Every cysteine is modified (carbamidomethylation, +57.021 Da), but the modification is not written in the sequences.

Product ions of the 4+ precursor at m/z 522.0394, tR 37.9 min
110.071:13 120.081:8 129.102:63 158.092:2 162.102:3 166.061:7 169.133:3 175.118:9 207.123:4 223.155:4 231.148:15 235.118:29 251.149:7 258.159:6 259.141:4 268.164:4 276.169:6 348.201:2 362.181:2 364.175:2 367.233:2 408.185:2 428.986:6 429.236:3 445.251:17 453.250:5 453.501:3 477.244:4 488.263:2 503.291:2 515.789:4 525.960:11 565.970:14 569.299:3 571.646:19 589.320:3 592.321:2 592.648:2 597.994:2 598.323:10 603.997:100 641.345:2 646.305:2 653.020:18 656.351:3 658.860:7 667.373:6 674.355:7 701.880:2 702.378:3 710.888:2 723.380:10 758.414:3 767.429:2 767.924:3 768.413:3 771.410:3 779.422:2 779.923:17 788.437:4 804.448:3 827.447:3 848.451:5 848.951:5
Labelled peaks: 175.118 -> y1, 503.291 -> y4, 674.355 -> y6, 515.789 -> y9^2+, 667.373 -> y11^2+, 445.251 -> y11^3+, 488.263 -> y12^3+, 788.437 -> y13^2+, 525.960 -> y13^3+, 571.646 -> y14^3+, 428.986 -> y14^4+, 453.250 -> y15^4+, 653.020 -> y16^3+, 276.169 -> b2, 603.997 -> b15^3+, 158.092 -> y1-NH3, 656.351 -> y6-H2O, 658.860 -> y11-NH3^2+, 723.380 -> y12-NH3^2+, 779.923 -> y13-NH3^2+, 848.451 -> y14-NH3^2+, 258.159 -> b2-H2O, 259.141 -> b2-NH3, 207.123 -> int PH-CO, 223.155 -> int HL-CO, 235.118 -> int PH, 251.149 -> int HL, 348.201 -> int PHL, 477.244 -> int PHLE, 110.071 -> H immonium, 120.081 -> F immonium, 429.236 -> y14^4+ 13C, 453.501 -> y15^4+ 13C, 848.951 -> y14-NH3^2+ 13C
Best candidate: KFPHLEFRSIRGNLNTR, near certain
Modifications: none
Intensity explained: 67%
Cleavages seen: 11 of 16
Protein match: Porphobilinogen deaminase (HMBS, P08397)
Organism: Homo sapiens
Order not shown by the fragments: F7-R8, S9-R11, G12-N13, L14-N15

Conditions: The sample was taken from Homo sapiens. Peptides were generated by digestion with trypsin. The fragments were produced by HCD.